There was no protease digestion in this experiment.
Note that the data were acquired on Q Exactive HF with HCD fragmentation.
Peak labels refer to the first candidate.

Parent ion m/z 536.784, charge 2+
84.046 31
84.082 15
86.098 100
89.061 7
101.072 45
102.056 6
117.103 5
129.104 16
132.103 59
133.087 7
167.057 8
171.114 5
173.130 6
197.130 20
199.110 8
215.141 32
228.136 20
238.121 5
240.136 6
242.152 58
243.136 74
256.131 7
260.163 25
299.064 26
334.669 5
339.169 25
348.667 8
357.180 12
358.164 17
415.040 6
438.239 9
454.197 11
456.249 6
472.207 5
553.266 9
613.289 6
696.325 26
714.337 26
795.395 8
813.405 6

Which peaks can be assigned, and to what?
132.103 (y1) | 260.163 (y2) | 243.136 (b2) | 358.164 (b3) | 613.289 (b6) | 714.337 (b7) | 813.405 (b8) | 242.152 (y2-H2O) | 696.325 (b7-H2O) | 795.395 (b8-H2O) | 215.141 (a2) | 171.114 (int PT-CO) | 199.110 (int PT) | 228.136 (int VQ) | 238.121 (int PTG-H2O) | 256.131 (int PTG) | 357.180 (int PTGT) | 456.249 (int PTGTV) | 84.046 (imm E-H2O) | 86.098 (imm L/I) | 101.072 (imm Q) | 102.056 (imm E)

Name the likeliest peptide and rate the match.
LEDPTGTVQL
P(correct): 0.98

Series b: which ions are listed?
b2, b3, b6, b7 and b8.

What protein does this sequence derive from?
DNA polymerase epsilon subunit 2 (POLE2, P56282), residues 197 to 206.

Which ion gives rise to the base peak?
The peak at m/z 86.098 comes from imm L/I, that is, the immonium ion of leucine or isoleucine.